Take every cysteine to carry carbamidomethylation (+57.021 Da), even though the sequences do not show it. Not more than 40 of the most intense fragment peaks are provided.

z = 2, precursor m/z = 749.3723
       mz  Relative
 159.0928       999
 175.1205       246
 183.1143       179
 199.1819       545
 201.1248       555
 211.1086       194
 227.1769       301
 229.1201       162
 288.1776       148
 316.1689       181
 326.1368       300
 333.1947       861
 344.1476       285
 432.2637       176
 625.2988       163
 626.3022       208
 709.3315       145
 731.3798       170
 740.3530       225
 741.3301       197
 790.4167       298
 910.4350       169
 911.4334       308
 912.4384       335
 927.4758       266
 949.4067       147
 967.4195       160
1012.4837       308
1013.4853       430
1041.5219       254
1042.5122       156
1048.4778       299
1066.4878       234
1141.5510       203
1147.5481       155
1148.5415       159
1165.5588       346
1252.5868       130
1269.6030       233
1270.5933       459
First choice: EVDINHGDSVVWK (confident, 99%)
PTMs: none
Calculated mass: 1496.7260 Da
Error: +2.7 ppm
Matched intensity: 53%
Source protein: Egg-specific protein (693022, Q17219)
Organism: Bombyx mori
Neutral mass: 1496.730 Da
Marked peaks: imm W 159.0928 | a2 201.1248 | b2-H2O 211.1086 | b2 229.1201 | y2-NH3 316.1689 | b3-H2O 326.1368 | y2 333.1947 | b3 344.1476 | y3 432.2637 | y7 790.4167 | y8 927.4758 | b9-H2O 949.4067 | b9 967.4195 | y9 1041.5219 | b10-H2O 1048.4778 | b10 1066.4878 | b11-H2O 1147.5481 | b11-NH3 1148.5415 | b11 1165.5588

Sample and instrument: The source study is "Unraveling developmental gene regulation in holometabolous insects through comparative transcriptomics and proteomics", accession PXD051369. The sample was taken from Bombyx mori. Enzymatic digestion was performed using trypsin. Mass spectrometer: Orbitrap Exploris 480. Fragmentation method: HCD.